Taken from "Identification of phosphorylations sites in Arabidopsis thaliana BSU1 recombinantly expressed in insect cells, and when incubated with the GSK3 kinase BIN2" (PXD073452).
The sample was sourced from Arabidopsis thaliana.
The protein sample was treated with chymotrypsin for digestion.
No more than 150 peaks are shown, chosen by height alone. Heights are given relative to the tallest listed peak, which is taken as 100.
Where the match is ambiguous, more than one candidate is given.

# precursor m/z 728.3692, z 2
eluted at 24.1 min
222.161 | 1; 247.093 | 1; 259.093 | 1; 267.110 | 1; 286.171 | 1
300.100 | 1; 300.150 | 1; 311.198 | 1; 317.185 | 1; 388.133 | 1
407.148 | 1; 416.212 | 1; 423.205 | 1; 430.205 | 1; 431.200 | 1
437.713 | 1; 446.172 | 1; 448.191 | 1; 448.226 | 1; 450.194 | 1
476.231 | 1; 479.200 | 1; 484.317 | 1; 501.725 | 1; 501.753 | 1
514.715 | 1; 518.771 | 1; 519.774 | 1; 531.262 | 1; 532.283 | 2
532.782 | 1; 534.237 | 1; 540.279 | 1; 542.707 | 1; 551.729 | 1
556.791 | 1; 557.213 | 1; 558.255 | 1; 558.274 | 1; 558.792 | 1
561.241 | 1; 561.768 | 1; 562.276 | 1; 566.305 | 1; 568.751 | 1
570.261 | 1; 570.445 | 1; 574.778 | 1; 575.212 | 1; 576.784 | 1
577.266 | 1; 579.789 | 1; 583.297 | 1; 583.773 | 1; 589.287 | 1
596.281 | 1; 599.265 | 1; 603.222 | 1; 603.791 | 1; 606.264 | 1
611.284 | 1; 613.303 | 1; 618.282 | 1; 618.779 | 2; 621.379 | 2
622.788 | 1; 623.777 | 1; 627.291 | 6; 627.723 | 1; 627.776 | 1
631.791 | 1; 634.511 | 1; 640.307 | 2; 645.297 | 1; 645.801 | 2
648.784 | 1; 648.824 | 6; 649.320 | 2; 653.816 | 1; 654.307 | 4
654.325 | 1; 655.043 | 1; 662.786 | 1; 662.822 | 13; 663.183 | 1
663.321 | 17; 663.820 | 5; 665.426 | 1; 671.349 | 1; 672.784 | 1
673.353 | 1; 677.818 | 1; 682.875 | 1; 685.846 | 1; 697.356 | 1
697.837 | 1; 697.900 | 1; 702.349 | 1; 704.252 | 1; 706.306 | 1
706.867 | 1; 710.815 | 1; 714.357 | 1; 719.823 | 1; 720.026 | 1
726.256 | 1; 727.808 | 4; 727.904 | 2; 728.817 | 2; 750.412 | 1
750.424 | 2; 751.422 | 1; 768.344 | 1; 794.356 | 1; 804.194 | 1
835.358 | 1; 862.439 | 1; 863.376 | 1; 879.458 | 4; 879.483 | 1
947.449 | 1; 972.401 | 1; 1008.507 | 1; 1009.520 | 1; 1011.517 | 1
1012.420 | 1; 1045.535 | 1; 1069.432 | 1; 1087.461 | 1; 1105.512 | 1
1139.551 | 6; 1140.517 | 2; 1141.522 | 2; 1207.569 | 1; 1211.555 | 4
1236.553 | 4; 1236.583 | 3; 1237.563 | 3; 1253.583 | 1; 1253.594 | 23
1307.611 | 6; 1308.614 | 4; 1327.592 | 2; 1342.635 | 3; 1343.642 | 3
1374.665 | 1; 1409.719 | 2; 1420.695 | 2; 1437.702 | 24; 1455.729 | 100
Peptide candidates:
#1 LKKNHEEEMNAL, 99%
PTMs: none | Molecular formula: C61H102N18O21S | Theoretical neutral mass: 1454.7188 Da | Precursor mass error: +3.5 ppm | Bonds covered: 9 of 11
Marked peaks:
300.15 → y3-NH3
317.19 → y3
388.13 → internal-EEE
431.20 → y4-NH3
448.23 → y4
484.32 → b4
561.77 → b9-NH3^2
577.27 → y5
599.27 → y10-NH3^2
618.28 → b10-H2O^2
618.78 → b10-NH3^2
621.38 → b5
627.29 → b10^2
653.82 → b11-H2O^2
654.31 → b11-NH3^2
662.82 → b11^2
663.32 → y11-NH3^2
663.82 → y11-NH3^2 13C
706.31 → y6
750.42 → b6
751.42 → b6 13C
835.36 → y7
862.44 → b7-NH3
879.46 → b7
972.40 → y8
1008.51 → b8
1069.43 → y9-NH3
1139.55 → b9
1236.55 → b10-NH3
1237.56 → b10-NH3 13C
1253.59 → b10
1307.61 → b11-NH3
1308.61 → b11-NH3 13C
1342.64 → y11
1343.64 → y11 13C